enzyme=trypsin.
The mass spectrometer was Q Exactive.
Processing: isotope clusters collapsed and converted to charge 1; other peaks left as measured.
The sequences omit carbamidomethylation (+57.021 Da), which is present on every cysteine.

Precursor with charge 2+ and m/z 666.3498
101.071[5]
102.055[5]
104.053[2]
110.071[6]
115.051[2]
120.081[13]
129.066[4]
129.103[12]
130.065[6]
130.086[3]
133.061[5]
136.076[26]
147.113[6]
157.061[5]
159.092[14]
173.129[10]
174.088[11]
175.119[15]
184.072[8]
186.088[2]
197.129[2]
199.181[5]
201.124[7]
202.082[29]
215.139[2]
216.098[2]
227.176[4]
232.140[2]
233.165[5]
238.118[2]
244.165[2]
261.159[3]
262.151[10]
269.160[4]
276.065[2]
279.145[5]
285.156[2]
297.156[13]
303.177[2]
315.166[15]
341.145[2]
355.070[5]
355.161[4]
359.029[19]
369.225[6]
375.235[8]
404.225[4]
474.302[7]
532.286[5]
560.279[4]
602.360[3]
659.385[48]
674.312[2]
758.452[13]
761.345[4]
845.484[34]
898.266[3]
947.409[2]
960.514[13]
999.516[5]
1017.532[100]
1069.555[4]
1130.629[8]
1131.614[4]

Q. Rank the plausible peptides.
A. NSIGDSVGQVLSR
P(correct): 99%

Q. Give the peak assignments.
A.
immonium Q 101.07
int SI-CO 173.13
a2 174.09
y1 175.12
b2-H2O 184.07
int GQ 186.09
int SI 201.12
b2 202.08
y2 262.15
int VGQ 285.16
b3-H2O 297.16
b3 315.17
b4-NH3 355.16
y3 375.24
y4 474.30
y5 602.36
y6 659.39
y7 758.45
y8 845.48
y9 960.51
y10-H2O 999.52
y10 1017.53
y11 1130.63

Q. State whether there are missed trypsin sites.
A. No site was missed.

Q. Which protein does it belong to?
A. Phosphoinositide-binding protein, putative (Tb09.211.4240, Q38D86), residues 151 to 163.

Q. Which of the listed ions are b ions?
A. b2 and b3.